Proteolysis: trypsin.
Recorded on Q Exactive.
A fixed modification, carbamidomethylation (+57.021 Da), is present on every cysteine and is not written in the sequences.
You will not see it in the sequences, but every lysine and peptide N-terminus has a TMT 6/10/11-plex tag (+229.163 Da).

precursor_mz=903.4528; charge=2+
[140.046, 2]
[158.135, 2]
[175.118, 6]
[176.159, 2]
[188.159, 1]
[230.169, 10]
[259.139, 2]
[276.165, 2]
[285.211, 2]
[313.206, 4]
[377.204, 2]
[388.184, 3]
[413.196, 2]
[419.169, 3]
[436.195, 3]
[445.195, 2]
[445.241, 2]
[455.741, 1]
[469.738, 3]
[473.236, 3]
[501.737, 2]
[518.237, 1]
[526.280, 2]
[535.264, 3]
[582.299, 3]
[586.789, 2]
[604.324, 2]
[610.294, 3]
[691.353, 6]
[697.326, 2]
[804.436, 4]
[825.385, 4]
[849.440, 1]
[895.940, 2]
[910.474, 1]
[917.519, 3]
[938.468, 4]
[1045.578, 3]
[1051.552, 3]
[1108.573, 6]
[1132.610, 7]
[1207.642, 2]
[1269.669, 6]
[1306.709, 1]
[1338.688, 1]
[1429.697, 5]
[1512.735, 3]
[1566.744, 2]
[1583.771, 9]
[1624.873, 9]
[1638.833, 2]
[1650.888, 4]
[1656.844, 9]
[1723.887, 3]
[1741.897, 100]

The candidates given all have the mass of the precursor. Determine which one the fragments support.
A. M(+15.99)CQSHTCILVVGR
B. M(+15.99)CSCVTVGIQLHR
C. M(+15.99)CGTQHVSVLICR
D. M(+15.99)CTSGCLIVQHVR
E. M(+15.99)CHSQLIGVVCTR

The answer is M(+15.99)CHSQLIGVVCTR, option E. Match counts for b and y ions: 5 for A, 4 for B, 4 for C, 4 for D and 14 for E.

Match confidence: 0.99
Marked peaks: 230.169 -> intact tag, 1132.610 -> y10, 691.353 -> y6, 1108.573 -> b8-CH4SO, 175.118 -> y1, 1269.669 -> y11, 1429.697 -> y12, 804.436 -> y7, 938.468 -> b6-CH4SO, 825.385 -> b5-CH4SO, 1051.552 -> b7-CH4SO, 917.519 -> y8, 473.236 -> b2-CH4SO, 1045.578 -> y9, 1512.735 -> b11-H2O, 610.294 -> b3-CH4SO, 419.169 -> y3-NH3, 436.195 -> y3, 535.264 -> y4, 1207.642 -> b9-CH4SO, 586.789 -> b8 2+, 697.326 -> b4-CH4SO, 501.737 -> b6 2+, 377.204 -> b1, 259.139 -> y2-NH3, 276.165 -> y2, 1306.709 -> b10-CH4SO, 518.237 -> y4-NH3